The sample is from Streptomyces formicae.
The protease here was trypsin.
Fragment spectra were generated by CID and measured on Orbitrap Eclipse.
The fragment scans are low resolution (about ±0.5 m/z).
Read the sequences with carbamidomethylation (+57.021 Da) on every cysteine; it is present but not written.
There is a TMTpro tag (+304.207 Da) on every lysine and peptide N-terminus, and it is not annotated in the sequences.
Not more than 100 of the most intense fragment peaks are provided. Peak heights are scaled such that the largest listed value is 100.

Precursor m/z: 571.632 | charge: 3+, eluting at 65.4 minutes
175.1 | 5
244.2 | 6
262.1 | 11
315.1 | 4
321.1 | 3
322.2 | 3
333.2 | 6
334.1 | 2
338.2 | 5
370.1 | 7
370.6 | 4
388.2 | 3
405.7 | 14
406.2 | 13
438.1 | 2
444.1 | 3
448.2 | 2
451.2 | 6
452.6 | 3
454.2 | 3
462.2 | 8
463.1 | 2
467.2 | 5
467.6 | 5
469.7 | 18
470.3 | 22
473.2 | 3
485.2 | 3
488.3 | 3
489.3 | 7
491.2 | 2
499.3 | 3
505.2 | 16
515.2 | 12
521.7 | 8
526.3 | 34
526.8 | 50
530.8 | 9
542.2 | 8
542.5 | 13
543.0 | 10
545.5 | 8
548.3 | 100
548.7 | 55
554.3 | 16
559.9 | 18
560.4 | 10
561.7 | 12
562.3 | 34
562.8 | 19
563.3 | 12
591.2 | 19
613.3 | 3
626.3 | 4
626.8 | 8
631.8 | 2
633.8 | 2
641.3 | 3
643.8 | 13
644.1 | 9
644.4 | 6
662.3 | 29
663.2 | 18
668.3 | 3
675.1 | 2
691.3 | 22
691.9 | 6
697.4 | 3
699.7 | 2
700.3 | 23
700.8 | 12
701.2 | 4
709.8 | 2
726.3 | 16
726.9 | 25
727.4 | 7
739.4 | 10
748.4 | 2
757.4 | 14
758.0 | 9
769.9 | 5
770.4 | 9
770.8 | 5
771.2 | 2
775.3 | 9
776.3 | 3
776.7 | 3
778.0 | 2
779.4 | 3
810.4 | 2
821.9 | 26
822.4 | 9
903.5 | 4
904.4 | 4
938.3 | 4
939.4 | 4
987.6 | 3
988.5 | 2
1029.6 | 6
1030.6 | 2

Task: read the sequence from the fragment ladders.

The precursor ion at m/z 571.632 carries charge 3+, so its neutral mass is 1711.874 Da.

y fragments, read from the C-terminus, starting with one water and one proton (19.018):
y1 175.1: +156.1 = R
y2 262.1: +87.0 = S
y3 333.2: +71.1 = A
y4 462.2: +129.0 = E
y5 591.2: +129.0 = E
y6 662.3: +71.1 = A
y7 775.3: +113.0 = L/I
y8 903.5: +128.2 = Q
Last y -> MH+ (whole peptide): 809.4 = a gap of unknown composition

b ladder as read from the N-terminus, with a proton (1.007) as the base:
b2 505.2: +504.2 = a gap consistent with A + E, or L/I + S, or T + V, after taking off the terminal +304.21
b3 668.3: +163.1 = Y
b4 739.4: +71.1 = A
b5 810.4: +71.0 = A
b6 938.3: +127.9 = Q

These singly charged ions give only part of the sequence: {504.2}YAAQLAEEASR. L = Leu or Ile.

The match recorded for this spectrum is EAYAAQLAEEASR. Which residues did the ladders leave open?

The gap of 504.2 is (tmtpro)-EA, calculated 504.287.
Total: 1711.870 Da calculated, 1711.874 Da from the precursor.

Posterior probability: 99%
Ion assignments:
y1 175.1
y2 262.1
y3 333.2
y7 2+ 388.2
a1 406.2
y4 462.2
y4 isotope 463.1
b6 2+ 469.7
b2 505.2
b7 2+ 526.8
b8 2+ 562.3
y5 591.2
y6 662.3
b3 668.3
b10 2+ 691.3
b11 2+ 726.3
b4 739.4
b12 2+ 770.4
y7 775.3
y7 isotope 776.3
b5 810.4
y8 903.5
b6 938.3